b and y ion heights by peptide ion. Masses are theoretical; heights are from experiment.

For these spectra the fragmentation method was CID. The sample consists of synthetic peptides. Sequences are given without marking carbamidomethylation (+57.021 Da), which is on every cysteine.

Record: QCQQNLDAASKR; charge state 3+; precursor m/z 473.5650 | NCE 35
565.799 (999) = y10++
437.741 (667) = y8++
501.770 (505) = y9++
380.719 (230) = y7++
266.664 (205) = y5++
324.177 (194) = y6++
647.347 (189) = y6+
461.283 (133) = y4+
532.320 (127) = y5+
659.257 (82) = b5+
390.246 (77) = y3+
645.815 (65) = y11++
417.155 (56) = b3+
289.096 (56) = b2+
175.119 (40) = y1+
622.788 (34) = b11++
887.368 (24) = b7+
231.145 (24) = y4++
545.214 (21) = b4+
760.431 (18) = y7+
195.627 (17) = y3++
303.214 (17) = y2+
772.341 (9) = b6+
874.474 (8) = y8+
1029.442 (2) = b9+

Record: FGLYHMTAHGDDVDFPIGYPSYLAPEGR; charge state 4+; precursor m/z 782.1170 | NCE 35
1068.978 (999) = b19++
987.446 (476) = b18++
458.236 (453) = y4+
841.415 (431) = y15++
989.505 (367) = y9+
529.273 (359) = y5+
712.988 (270) = b19+++
495.256 (261) = y9++
866.398 (249) = b23+++
642.357 (238) = y6+
853.867 (219) = b15++
658.633 (140) = b18+++
828.704 (85) = b22+++
805.420 (79) = y7+
601.931 (72) = b16+++
892.452 (72) = y8+
605.299 (61) = y11++
1152.568 (59) = y10+
576.788 (45) = y10++
745.339 (44) = b20+++
1334.612 (38) = b24++
902.393 (34) = b16++
1161.020 (34) = b21++
673.285 (33) = b12++
403.214 (26) = y7++
1254.579 (25) = y23++
710.367 (23) = y13++
461.218 (22) = b8++
836.721 (22) = y23+++
232.140 (21) = y2+
1209.590 (19) = y11+
774.349 (18) = b21+++
793.041 (16) = y22+++
722.819 (13) = b13++
229.622 (12) = y4++
965.443 (11) = b26+++
850.392 (6) = b7+
520.558 (5) = b14+++
974.457 (5) = y26+++
569.580 (5) = b15+++
1559.658 (4) = b14+
1034.487 (4) = y19++
410.850 (3) = b11+++
265.140 (3) = y5++
1706.727 (3) = b15+
372.508 (2) = b10+++
1322.674 (2) = y12+
984.450 (2) = b27+++
618.303 (2) = b5+
921.429 (2) = b8+
361.183 (2) = y3+
375.176 (2) = b6++
558.258 (2) = b10++
309.655 (1) = b5++
922.428 (1) = b25+++
1345.563 (1) = b12+
318.181 (1) = b3+
1058.488 (1) = b9+
948.462 (1) = y17++
749.344 (1) = b6+

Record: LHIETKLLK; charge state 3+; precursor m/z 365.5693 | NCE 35
301.715 (999) = y5++
422.779 (570) = y7++
491.308 (545) = y8++
251.150 (358) = b2+
251.192 (358) = y4++
493.277 (318) = b4+
373.281 (116) = y3+
474.797 (94) = b8++
602.424 (74) = y5+
147.113 (65) = y1+
260.197 (43) = y2+
418.255 (40) = b7++
731.466 (28) = y6+
594.325 (24) = b5+
501.376 (24) = y4+
722.420 (21) = b6+
187.144 (17) = y3++
835.504 (12) = b7+
297.666 (7) = b5++
844.550 (6) = y7+
247.142 (4) = b4++
126.079 (1) = b2++
366.237 (1) = y6++
361.713 (1) = b6++

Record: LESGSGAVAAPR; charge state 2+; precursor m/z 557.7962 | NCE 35
872.458 (999) = y10+
414.246 (464) = y4+
343.209 (446) = y3+
513.314 (340) = y5+
272.172 (294) = y2+
243.134 (282) = b2+
641.373 (248) = y7+
772.384 (239) = b9+
584.352 (203) = y6+
843.421 (200) = b10+
701.346 (179) = b8+
436.733 (169) = y10++
785.426 (148) = y9+
728.405 (107) = y8+
602.278 (92) = b7+
474.219 (60) = b5+
330.166 (60) = b3+
501.254 (54) = y11++
531.241 (51) = b6+
175.119 (23) = y1+
387.187 (20) = b4+
1001.501 (16) = y11+
940.473 (8) = b11+
364.706 (6) = y8++
393.217 (5) = y9++
321.190 (1) = y7++

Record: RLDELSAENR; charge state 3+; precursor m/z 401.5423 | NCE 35
357.693 (999) = b6++
418.204 (905) = y3+
576.274 (871) = y5+
288.640 (834) = y5++
514.262 (792) = b4+
393.211 (771) = b7++
627.346 (699) = b5+
489.242 (659) = y4+
289.162 (503) = y2+
245.124 (341) = y4++
314.177 (338) = b5++
385.219 (219) = b3+
457.733 (208) = b8++
714.378 (184) = b6+
175.119 (146) = y1+
345.182 (137) = y6++
689.358 (65) = y6+
257.635 (55) = b4++
785.415 (24) = b7+
270.192 (23) = b2+
209.606 (16) = y3++
523.759 (10) = y9++
145.085 (3) = y2++
193.113 (3) = b3++
467.217 (1) = y8++
818.400 (1) = y7+

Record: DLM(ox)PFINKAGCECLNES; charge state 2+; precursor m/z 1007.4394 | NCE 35
954.918 (999) = b16++
819.866 (613) = y14++
1281.520 (351) = y11+
893.384 (309) = y15++
1638.725 (279) = y14+
733.359 (238) = b6+
1046.534 (217) = b9+
890.397 (201) = b15++
968.345 (196) = y8+
975.497 (193) = b8+
1392.629 (149) = b12+
1665.743 (125) = b14+
1394.604 (124) = y12+
1039.382 (122) = y9+
1263.586 (120) = b11+
1167.477 (107) = y10+
1103.555 (84) = b10+
833.375 (81) = b14++
847.402 (78) = b7+
622.250 (78) = y5+
949.926 (78) = y16++
620.275 (71) = b5+
376.154 (66) = b3+
911.323 (60) = y7+
1552.659 (56) = b13+
751.293 (45) = y6+
473.206 (44) = b4+
776.833 (33) = b13++
349.135 (30) = y3+
462.219 (22) = y4+
771.340 (15) = y13++
1541.672 (12) = y13+
641.264 (7) = y11++
696.818 (6) = b12++
584.242 (6) = y10++
1779.786 (5) = b15+
632.297 (5) = b11++
552.281 (2) = b10++
488.252 (1) = b8++
1785.760 (1) = y15+

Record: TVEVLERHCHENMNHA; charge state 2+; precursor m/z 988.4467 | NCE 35
943.923 (999) = b15++
875.393 (848) = b14++
827.462 (404) = b7+
852.342 (343) = y7+
1261.611 (330) = b10+
1390.653 (320) = b11+
964.521 (302) = b8+
1124.552 (293) = b9+
586.240 (248) = y5+
823.867 (246) = y13++
1305.532 (199) = y10+
1012.372 (178) = y8+
1149.431 (165) = y9+
653.270 (157) = y10++
1504.696 (152) = b12+
715.283 (139) = y6+
429.234 (100) = b4+
1635.737 (100) = b13+
1749.780 (89) = b14+
472.197 (68) = y4+
695.830 (65) = b11++
937.923 (64) = y15++
671.361 (64) = b6+
888.389 (58) = y14++
774.333 (47) = y12++
1547.659 (46) = y12+
631.309 (43) = b10++
341.157 (39) = y3+
542.318 (39) = b5+
330.166 (29) = b3+
1434.575 (28) = y11+
575.219 (17) = y9++
717.791 (13) = y11++
1775.770 (12) = y14+
506.690 (7) = y8++
1646.727 (4) = y13+

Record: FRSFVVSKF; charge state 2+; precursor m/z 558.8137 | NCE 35
736.414 (999) = b6+
823.446 (687) = b7+
637.346 (248) = b5+
485.279 (243) = y8++
951.541 (165) = b8+
476.274 (157) = b8++
381.213 (139) = y3+
294.181 (106) = y2+
480.282 (80) = y4+
538.277 (63) = b4+
813.451 (38) = y7+
166.086 (29) = y1+
412.227 (27) = b7++
304.177 (25) = b2+
579.350 (16) = y5+
391.209 (15) = b3+
726.419 (9) = y6+
368.711 (7) = b6++
290.179 (4) = y5++
407.229 (4) = y7++
319.176 (3) = b5++
969.552 (3) = y8+

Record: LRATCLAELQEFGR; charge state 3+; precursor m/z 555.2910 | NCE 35
514.781 (999) = b9++
636.310 (776) = y5+
643.332 (659) = b11++
508.251 (595) = y4+
458.239 (518) = b8++
379.209 (448) = y3+
578.811 (344) = b10++
915.472 (313) = b8+
393.718 (296) = b7++
749.394 (240) = y6+
878.437 (215) = y7+
716.866 (207) = b12++
232.140 (163) = y2+
375.201 (155) = y6++
786.429 (152) = b7+
715.392 (122) = b6+
745.377 (99) = b13++
439.722 (85) = y7++
475.241 (77) = y8++
358.200 (67) = b6++
318.659 (64) = y5++
1028.556 (51) = b9+
949.474 (49) = y8+
602.308 (45) = b5+
442.277 (29) = b4+
175.119 (21) = y1+
531.783 (15) = y9++
301.658 (12) = b5++
341.230 (12) = b3+
775.891 (11) = y13++
270.192 (10) = b2+
662.322 (9) = y11++
697.840 (8) = y12++
254.629 (6) = y4++
1156.614 (4) = b10+
1062.558 (3) = y9+
190.108 (1) = y3++
171.118 (1) = b3++
1285.657 (1) = b11+

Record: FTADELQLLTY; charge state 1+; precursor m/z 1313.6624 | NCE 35
1031.541 (999) = b9+
1132.589 (682) = b10+
918.457 (480) = b8+
805.373 (154) = b7+
677.314 (82) = b6+
637.356 (70) = y5+
750.440 (31) = y6+
564.230 (21) = b5+
435.187 (15) = b4+
1166.594 (9) = y10+
1065.546 (6) = y9+
509.297 (3) = y4+

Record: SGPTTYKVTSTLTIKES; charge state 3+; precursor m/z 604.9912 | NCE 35
854.462 (999) = b16++
577.319 (748) = y5+
789.940 (371) = b15++
476.271 (222) = y4+
669.351 (222) = b13++
690.403 (213) = y6+
618.827 (198) = b12++
791.451 (132) = y7+
562.285 (111) = b11++
511.761 (106) = b10++
935.483 (104) = b9+
685.382 (94) = y12++
878.483 (85) = y8+
725.893 (73) = b14++
834.436 (68) = b8+
834.956 (68) = y15++
735.906 (64) = y13++
363.187 (63) = y3+
735.367 (48) = b7+
343.161 (40) = b4+
235.092 (39) = y2+
490.269 (37) = y9++
444.209 (29) = b5+
786.430 (28) = y14++
1022.515 (25) = b10+
439.745 (19) = y8++
242.114 (18) = b3+
396.229 (18) = y7++
417.721 (17) = b8++
863.467 (17) = y16++
1123.563 (12) = b11+
979.531 (12) = y9+
1450.779 (8) = b14+
289.163 (7) = y5++
368.187 (7) = b7++
607.272 (5) = b6+
1236.647 (5) = b12+
1078.599 (4) = y10+
238.639 (3) = y4++
1337.695 (2) = b13+
1206.694 (1) = y11+

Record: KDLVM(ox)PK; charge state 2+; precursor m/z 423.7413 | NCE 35
718.380 (999) = y6+
603.317 (340) = b5+
603.353 (340) = y5+
244.129 (115) = b2+
244.166 (115) = y2+
490.269 (110) = y4+
700.370 (36) = b6+
357.213 (31) = b3+
456.282 (25) = b4+
147.113 (16) = y1+
350.689 (5) = b6++
359.694 (5) = y6++
302.162 (3) = b5++
302.180 (3) = y5++

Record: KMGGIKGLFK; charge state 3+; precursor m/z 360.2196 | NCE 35
475.778 (999) = y9++
464.287 (413) = y4+
410.258 (367) = y8++
466.773 (142) = b9++
147.113 (139) = y1+
487.270 (136) = b5+
294.181 (88) = y2+
296.694 (79) = y5++
317.164 (69) = b3+
592.382 (56) = y5+
407.265 (47) = y3+
336.697 (42) = b7++
381.747 (40) = y7++
374.186 (35) = b4+
260.143 (33) = b2+
244.138 (29) = b5++
393.239 (28) = b8++
308.186 (28) = b6++
615.365 (18) = b6+
819.509 (17) = y8+
204.136 (11) = y3++
762.487 (9) = y7+
159.086 (7) = b3++
705.466 (6) = y6+
672.386 (5) = b7+
785.470 (3) = b8+